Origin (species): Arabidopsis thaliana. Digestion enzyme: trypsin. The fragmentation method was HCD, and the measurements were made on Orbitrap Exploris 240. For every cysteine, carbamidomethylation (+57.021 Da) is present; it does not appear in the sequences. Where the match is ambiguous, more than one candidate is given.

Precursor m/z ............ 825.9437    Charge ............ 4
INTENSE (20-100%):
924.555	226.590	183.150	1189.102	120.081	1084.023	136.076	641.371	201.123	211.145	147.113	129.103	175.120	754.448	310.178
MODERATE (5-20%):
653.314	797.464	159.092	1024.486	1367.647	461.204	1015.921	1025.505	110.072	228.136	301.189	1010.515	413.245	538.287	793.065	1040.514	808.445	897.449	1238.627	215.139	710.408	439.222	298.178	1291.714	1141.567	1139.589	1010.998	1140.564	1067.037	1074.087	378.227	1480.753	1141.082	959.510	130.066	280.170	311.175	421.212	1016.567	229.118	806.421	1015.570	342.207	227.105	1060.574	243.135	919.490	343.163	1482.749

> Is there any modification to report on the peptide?
The answer is no.

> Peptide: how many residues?
Its length is 29 residues.

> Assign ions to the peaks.
147.113,y1 +K
310.178,y2 +Y
439.222,y3 +E
538.287,y4 +V
653.314,y5 +D
1024.486,y8 +EEI
1238.627,y10 +TL
1367.647,y11 +E
1480.753,y12 +I
1040.514,y17++
1084.023,y18++ +S
1140.564,y19++ +I
1189.102,y20++ +P
793.065,y20+++
641.371,b6
754.448,b7 +L
413.245,b8++ +A
924.555,b9 +V
129.103,y1-H2O
421.212,y3-H2O
808.445,b8-NH3
1074.087,b20-NH3++
183.150,int PI-CO
201.123,int IS
211.145,int PI
215.139,int TL
228.136,int NL
229.118,int VE
243.135,int IE
298.178,int PIS
343.163,int VEN
110.072,imm(H)
120.081,imm(F)
136.076,imm(Y)

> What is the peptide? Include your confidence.
#1 KGVENLLAVPISFVSEHIETLEEIDVEYK (99%)

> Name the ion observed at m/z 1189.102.
m/z 1189.102 is y20++: the last 20 residues (PISFVSEHIETLEEIDVEYK), charge 2+.

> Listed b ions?
b6, b7, b8 and b9.

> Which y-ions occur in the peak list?
y1, y2, y3, y4, y5, y8, y10, y11, y12, y17, y18, y19 and y20.